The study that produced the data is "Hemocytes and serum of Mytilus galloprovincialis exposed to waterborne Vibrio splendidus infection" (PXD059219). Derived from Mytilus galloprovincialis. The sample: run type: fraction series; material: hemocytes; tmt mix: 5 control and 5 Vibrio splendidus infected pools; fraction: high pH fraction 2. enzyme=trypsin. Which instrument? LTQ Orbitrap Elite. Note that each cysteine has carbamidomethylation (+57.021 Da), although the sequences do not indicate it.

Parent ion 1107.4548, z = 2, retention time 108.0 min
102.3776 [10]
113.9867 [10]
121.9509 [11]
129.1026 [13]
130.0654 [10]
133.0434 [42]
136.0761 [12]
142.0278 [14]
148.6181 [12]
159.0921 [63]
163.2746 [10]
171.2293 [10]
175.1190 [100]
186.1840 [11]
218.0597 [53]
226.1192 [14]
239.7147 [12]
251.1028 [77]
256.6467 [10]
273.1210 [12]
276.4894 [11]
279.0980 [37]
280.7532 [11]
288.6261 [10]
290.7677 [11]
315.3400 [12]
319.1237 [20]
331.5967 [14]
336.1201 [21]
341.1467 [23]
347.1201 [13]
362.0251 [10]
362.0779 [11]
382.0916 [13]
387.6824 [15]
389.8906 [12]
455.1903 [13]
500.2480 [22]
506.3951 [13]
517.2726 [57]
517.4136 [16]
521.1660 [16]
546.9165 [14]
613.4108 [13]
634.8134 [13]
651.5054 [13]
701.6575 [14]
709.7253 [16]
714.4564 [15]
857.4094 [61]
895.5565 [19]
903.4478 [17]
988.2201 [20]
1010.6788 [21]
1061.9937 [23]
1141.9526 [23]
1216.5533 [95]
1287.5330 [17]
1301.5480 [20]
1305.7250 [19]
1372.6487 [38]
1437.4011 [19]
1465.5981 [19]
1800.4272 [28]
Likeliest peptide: DYGCWCGVGGSGTPQDNIDR (confidence 90%)
Mods: only the fixed ones
Elemental formula: C90H132N28O34S2
Monoisotopic mass: 2212.8902 Da
Intensity explained: 54%
Cleavages seen: 7 of 19
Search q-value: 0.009
Observed mass: 2212.895 Da
Order not shown by the fragments: D1-Y2, C4-C6, G7-V8, G9-T13, P14-D16, N17-D19
Annotation: [(133.0434, "C(cam) immonium"), (136.0761, "Y immonium"), (159.0921, "W immonium"), (175.1190, "y1"), (218.0597, "internal GC"), (226.1192, "internal PQ"), (251.1028, "a2"), (273.1210, "y2-NH3"), (279.0980, "b2"), (319.1237, "internal CW-CO"), (336.1201, "b3"), (341.1467, "internal PQD"), (347.1201, "internal CW"), (455.1903, "internal PQDN"), (500.2480, "y4-NH3"), (517.2726, "y4"), (857.4094, "y7"), (1216.5533, "y12"), (1372.6487, "y14")]